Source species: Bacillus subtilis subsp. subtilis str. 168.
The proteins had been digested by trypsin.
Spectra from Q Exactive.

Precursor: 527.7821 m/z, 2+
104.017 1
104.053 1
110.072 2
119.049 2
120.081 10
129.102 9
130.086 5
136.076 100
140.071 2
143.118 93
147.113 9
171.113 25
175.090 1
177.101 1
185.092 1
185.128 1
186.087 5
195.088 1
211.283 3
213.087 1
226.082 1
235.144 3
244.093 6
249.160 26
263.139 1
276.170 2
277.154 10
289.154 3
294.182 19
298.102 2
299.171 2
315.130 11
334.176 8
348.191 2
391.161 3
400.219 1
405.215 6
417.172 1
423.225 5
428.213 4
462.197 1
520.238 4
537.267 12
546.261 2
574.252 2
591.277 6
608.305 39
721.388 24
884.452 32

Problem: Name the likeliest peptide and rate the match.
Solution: AVYLANEFK (99%)

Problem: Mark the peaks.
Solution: 136.076 = imm. Y, 143.118 = a2, 608.305 = y5, 884.452 = y7, 171.113 = b2, 721.388 = y6, 294.182 = y2, 537.267 = y4, 315.130 = int(ANE), 120.081 = imm. F, 277.154 = y2-NH3, 129.102 = y1-H2O, 147.113 = y1, 334.176 = b3, 244.093 = int(NE), 591.277 = y5-NH3, 405.215 = y3-H2O, 186.087 = int(AN), 423.225 = y3, 130.086 = y1-NH3, 520.238 = y4-NH3, 428.213 = int(LANE), 391.161 = int(NEF), 235.144 = int(VY-CO), 299.171 = int(LAN), 276.170 = y2-H2O, 348.191 = int(YLA), 263.139 = int(VY), 185.128 = int(LA), 226.082 = int(NE-H2O), 462.197 = int(ANEF)

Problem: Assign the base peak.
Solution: The peak at m/z 136.076 is the ion imm. Y, which here means the immonium ion of tyrosine.

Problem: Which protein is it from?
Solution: Phosphoenolpyruvate carboxykinase (ATP) (pckA, P54418), residues 499 to 507.

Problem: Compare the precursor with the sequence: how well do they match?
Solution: Calc. m/z 527.7820, error +0.1 ppm.